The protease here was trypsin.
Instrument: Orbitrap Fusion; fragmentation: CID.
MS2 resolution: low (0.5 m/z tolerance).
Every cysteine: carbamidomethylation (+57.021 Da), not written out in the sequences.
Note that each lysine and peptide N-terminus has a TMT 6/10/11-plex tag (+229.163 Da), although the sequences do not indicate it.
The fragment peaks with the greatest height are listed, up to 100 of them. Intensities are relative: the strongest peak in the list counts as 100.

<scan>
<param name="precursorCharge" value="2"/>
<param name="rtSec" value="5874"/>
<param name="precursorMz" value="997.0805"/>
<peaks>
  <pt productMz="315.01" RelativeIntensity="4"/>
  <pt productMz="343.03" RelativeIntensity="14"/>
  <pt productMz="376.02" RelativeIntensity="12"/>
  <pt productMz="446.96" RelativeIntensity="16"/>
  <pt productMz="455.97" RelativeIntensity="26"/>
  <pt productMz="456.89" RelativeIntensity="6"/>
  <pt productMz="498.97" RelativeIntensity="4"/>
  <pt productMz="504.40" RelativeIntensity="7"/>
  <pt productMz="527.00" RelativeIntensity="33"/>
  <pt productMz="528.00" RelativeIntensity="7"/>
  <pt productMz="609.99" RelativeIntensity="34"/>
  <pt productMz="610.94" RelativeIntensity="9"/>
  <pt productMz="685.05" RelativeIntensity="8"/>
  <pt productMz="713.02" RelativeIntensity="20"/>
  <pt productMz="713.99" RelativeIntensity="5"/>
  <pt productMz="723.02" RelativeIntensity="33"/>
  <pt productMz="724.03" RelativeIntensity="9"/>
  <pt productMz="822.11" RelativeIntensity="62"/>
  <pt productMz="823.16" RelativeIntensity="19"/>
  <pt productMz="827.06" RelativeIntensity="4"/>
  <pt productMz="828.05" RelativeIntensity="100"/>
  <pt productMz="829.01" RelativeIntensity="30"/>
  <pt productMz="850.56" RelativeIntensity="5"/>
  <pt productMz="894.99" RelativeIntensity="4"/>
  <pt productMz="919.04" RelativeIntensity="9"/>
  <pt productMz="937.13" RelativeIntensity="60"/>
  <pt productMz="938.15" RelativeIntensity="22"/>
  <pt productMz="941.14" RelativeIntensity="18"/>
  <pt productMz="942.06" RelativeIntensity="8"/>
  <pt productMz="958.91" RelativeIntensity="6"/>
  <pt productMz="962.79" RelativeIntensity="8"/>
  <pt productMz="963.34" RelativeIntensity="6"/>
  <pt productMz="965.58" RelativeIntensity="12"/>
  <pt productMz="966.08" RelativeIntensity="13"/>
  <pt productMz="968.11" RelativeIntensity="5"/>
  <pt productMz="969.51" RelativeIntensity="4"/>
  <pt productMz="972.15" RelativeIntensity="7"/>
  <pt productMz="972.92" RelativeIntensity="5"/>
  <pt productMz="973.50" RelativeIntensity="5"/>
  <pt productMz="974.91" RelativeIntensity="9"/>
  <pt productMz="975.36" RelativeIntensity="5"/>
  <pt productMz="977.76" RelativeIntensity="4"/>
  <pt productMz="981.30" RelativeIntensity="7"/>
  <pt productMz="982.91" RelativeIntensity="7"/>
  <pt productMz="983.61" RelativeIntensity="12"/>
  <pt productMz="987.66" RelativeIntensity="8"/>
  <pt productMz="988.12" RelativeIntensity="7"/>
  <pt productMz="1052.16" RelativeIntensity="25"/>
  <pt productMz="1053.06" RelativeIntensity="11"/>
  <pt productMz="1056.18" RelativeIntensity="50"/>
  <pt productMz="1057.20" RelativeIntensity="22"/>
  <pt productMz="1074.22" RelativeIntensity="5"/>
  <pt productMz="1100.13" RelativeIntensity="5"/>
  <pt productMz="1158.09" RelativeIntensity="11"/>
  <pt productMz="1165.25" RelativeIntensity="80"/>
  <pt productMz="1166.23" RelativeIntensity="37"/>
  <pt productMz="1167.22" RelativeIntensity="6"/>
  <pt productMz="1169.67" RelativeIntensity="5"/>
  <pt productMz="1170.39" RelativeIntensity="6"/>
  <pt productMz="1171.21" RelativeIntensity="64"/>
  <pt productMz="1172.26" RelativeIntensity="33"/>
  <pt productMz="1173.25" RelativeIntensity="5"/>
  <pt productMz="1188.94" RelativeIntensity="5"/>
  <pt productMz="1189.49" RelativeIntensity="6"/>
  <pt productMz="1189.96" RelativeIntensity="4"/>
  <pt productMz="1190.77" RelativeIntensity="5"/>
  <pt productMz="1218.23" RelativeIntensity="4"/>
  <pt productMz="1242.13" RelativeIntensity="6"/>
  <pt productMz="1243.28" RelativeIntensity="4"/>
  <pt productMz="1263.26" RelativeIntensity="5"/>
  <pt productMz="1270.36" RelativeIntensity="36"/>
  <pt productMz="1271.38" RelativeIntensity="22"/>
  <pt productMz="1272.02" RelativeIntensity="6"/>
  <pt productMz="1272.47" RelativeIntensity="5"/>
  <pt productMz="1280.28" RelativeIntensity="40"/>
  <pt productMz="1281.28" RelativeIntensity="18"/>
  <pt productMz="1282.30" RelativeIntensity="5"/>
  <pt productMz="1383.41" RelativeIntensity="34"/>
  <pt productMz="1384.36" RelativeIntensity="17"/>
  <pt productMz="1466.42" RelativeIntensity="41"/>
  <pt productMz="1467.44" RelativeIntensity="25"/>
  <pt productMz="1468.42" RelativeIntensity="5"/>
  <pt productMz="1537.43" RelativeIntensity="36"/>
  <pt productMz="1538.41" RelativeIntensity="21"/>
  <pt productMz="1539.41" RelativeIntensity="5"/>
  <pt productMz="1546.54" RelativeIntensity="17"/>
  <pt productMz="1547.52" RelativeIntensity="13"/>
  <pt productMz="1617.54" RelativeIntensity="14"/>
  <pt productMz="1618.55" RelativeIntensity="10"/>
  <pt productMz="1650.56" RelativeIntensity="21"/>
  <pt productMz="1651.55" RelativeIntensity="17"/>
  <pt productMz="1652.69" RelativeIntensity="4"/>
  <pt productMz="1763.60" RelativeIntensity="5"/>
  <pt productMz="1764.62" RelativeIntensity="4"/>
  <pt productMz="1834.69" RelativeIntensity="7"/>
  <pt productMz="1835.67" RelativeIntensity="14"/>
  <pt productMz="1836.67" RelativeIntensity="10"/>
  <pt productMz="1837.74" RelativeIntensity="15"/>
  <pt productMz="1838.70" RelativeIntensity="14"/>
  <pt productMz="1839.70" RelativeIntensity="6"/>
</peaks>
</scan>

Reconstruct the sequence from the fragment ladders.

Precursor neutral mass is 1992.146 Da (m/z 997.0805, charge state 2+).

y ladder from the C-terminus, baseline water + proton = 19.018:
y1 376.02: +357.00 = K(+229.16)
y2 446.96: +70.94 = A
y3 609.99: +163.03 = Y
y4 723.02: +113.03 = L/I
y5 822.11: +99.09 = V
y6 937.13: +115.02 = D
y7 1052.16: +115.03 = D
y8 1165.25: +113.09 = L/I
y9 1280.28: +115.03 = D
y10 1466.42: +186.14 = W
y11 1537.43: +71.01 = A
y12 1650.56: +113.13 = L/I
From the last y ion up to MH+: 342.59 = L/I with the terminal +229.16

b series from the N-terminal end, starting value H+ (1.007):
b1 343.03: +342.02 = L/I with the terminal +229.16
b2 455.97: +112.94 = L/I
b3 527.00: +71.03 = A
b4 713.02: +186.02 = W
b5 828.05: +115.03 = D
b6 941.14: +113.09 = L/I
b7 1056.18: +115.04 = D
b8 1171.21: +115.03 = D
b9 1270.36: +99.15 = V
b10 1383.41: +113.05 = L/I
b11 1546.54: +163.13 = Y
b12 1617.54: +71.00 = A
Step from the final b ion to the whole peptide (MH+ - H2O): 357.60 = K(+229.16)

The peptide that matches is LLAWDLDDVLYAK, with a calculated mass of 1992.134 Da. Telling L from I takes more than these masses.

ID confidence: high
Ion assignments:
828.05  b(5)
1165.25  y(8)
1171.21  b(8)
822.11  y(5)
937.13  y(6)
1056.18  b(7)
1466.42  y(10)
1280.28  y(9)
1166.23  y(8)+i
1537.43  y(11)
1270.36  b(9)
609.99  y(3)
1383.41  b(10)
527.00  b(3)
723.02  y(4)
1172.26  b(8)+i
829.01  b(5)+i
455.97  b(2)
1467.44  y(10)+i
1052.16  y(7)
938.15  y(6)+i
1271.38  b(9)+i
1057.20  b(7)+i
1538.41  y(11)+i
1650.56  y(12)
713.02  b(4)
823.16  y(5)+i
941.14  b(6)
1281.28  y(9)+i
1384.36  b(10)+i
1546.54  b(11)
1651.55  y(12)+i
446.96  y(2)
1617.54  b(12)
343.03  b(1)
1547.52  b(11)+i
376.02  y(1)
1053.06  y(7)+i
1618.55  b(12)+i
724.03  y(4)+i
610.94  y(3)+i
685.05  a(4)
942.06  b(6)+i
987.66  precursor-18(2+)
528.00  b(3)+i
456.89  b(2)+i
1263.26  y(9)-17
713.99  b(4)+i
315.01  a(1)
498.97  a(3)